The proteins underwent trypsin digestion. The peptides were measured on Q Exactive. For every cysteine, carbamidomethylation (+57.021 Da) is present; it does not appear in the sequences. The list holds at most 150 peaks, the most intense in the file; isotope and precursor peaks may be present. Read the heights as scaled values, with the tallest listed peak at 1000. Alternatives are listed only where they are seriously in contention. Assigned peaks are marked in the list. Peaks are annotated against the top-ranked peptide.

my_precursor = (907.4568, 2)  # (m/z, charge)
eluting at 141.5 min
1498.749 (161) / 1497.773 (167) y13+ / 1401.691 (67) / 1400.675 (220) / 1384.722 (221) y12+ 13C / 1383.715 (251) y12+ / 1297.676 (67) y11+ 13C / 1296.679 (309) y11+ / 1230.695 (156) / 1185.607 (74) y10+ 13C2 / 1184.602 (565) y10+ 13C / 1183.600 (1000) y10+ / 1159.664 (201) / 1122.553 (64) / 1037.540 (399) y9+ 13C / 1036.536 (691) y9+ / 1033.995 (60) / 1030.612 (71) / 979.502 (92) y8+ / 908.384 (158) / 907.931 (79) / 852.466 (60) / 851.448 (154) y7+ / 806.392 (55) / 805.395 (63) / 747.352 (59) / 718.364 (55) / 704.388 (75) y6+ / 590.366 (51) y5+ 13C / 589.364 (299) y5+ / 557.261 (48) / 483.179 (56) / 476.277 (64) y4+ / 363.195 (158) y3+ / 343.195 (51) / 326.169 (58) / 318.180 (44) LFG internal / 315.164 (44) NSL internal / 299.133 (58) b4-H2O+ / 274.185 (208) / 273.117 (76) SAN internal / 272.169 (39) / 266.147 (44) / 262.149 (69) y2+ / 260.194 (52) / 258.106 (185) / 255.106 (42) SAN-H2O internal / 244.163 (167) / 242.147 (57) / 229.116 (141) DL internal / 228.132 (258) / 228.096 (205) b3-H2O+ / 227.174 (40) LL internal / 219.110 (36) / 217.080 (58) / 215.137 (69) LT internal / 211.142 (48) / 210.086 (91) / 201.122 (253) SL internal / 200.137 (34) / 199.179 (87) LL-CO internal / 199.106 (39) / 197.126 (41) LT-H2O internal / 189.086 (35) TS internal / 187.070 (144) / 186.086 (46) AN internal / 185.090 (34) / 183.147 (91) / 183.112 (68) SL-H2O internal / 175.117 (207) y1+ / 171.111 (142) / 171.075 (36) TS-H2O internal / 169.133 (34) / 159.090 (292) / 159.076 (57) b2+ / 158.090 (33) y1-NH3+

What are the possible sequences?
GTSANSLFGQFDLLTSR
Confidence: confident, 99%
Runners-up: -

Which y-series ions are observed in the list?
y1, y2, y3, y4, y5, y6, y7, y8, y9, y10, y11, y12 and y13.

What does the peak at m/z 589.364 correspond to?
m/z 589.364 is identified as y5+, representing the last 5 residues (LLTSR), charge 1+.

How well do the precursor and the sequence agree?
Referenced to the computed m/z of 907.4576, the error is -0.9 ppm.

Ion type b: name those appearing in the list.
b2.